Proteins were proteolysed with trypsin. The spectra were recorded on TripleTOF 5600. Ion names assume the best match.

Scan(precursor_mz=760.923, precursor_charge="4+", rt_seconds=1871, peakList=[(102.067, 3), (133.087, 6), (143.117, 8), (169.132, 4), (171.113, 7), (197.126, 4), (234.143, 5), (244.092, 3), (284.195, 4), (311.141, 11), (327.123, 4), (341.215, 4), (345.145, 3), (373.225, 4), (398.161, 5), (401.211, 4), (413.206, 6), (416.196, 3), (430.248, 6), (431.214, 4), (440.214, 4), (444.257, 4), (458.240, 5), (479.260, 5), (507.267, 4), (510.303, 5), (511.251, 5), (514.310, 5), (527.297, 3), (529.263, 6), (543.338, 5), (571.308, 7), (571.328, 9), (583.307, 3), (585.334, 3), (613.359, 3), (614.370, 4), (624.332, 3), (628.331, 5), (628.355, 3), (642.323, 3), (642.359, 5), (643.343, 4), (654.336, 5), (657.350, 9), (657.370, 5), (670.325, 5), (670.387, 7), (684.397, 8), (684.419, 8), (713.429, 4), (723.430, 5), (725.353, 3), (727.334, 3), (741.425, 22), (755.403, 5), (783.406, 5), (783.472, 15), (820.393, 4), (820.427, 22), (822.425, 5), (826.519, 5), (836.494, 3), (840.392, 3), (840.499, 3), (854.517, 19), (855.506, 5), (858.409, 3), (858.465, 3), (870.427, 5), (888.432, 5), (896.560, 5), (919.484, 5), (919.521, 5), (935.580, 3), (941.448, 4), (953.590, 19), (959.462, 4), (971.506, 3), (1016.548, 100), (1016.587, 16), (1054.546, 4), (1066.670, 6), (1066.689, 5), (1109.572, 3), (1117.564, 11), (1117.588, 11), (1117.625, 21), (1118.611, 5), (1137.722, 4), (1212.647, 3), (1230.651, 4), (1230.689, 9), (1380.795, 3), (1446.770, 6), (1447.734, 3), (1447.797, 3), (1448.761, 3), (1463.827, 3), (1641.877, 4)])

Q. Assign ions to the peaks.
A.
234.143 y2 +SK
657.370 y5 +FYI
820.427 y6 +Y
919.484 y7 +V
1016.548 y8 +P
1117.588 y9 +T
1230.689 y10 +L
1446.770 y12 +SE
171.113 b2 +GI
284.195 b3 +L
341.215 b4 +G
585.334 b6 +PF
642.359 b7 +G
741.425 b8 +V
854.517 b9 +I
953.590 b10 +V
1066.670 b11 +I
1137.722 b12 +A
1380.795 b14 +DQ
1212.647 y10-H2O
822.425 y14-NH3(2+)
723.430 b8-H2O
836.494 b9-H2O
935.580 b10-H2O
1463.827 b15-H2O
143.117 a2
614.370 a7
826.519 a9
244.092 internal DQ
311.141 internal YF
431.214 internal TLSE
670.325 internal PVYFY
783.406 internal PVYFYI

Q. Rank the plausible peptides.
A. GILGPFGVIVIADQTLSELTPVYFYISK
Conf.: 0.99

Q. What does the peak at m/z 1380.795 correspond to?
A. m/z 1380.795 is labelled b14, which refers to the first 14 residues (GILGPFGVIVIADQ), charge 1+.

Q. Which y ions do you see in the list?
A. y2, y5, y6, y7, y8, y9, y10 and y12.